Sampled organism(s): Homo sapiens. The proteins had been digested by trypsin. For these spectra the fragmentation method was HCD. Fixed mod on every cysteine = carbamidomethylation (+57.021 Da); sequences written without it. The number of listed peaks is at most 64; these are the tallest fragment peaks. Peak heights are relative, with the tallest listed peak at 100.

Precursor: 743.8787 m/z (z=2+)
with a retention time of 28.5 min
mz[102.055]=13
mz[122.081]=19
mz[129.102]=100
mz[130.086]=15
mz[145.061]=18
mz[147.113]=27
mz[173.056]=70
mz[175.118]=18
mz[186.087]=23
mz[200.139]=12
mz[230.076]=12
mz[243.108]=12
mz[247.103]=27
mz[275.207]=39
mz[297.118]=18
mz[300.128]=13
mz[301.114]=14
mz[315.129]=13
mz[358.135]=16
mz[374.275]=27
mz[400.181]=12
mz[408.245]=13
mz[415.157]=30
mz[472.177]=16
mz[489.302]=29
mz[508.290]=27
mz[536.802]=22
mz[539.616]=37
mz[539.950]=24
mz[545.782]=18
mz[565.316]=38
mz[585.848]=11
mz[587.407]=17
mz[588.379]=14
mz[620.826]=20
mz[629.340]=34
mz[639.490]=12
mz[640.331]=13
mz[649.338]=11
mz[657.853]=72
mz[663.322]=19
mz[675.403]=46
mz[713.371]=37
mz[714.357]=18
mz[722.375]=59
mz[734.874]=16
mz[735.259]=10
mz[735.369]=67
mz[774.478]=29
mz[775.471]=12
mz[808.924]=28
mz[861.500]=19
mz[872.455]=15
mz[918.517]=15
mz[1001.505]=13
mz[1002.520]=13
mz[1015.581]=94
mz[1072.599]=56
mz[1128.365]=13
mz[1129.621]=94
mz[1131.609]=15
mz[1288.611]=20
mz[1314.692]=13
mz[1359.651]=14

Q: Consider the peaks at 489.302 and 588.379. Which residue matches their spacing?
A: The residue matching the gap of 99.077 is valine (V), residue mass 99.068.

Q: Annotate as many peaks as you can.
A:
129.102 y1-H2O
1015.581 y10
1129.621 y12
657.853 y14(2+)
173.056 b1
735.369 prec-NH3(2+)
1072.599 y11
675.403 y6
275.207 y2
565.316 y12(2+)
629.340 y13(2+)
415.157 b4
774.478 y7
489.302 y4
508.290 y10(2+)
147.113 y1
374.275 y3
186.087 int. GQ
536.802 y11(2+)
620.826 y13-NH3(2+)
861.500 y8
145.061 a1
734.874 prec-H2O(2+)
358.135 b3
472.177 b5
918.517 y9
130.086 y1-NH3
588.379 y5
102.055 imm. E
300.128 int. GQGG
1314.692 y14
243.108 int. GQG
230.076 b2
649.338 y14-NH3(2+)

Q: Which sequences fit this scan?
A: [+43.0058]-EGQGGPGSVSVDVKK 99%

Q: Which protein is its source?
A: Synemin (SYNM, O15061), residues 974 to 988.

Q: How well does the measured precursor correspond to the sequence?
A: The expected m/z is 743.8784, making the error +0.3 ppm.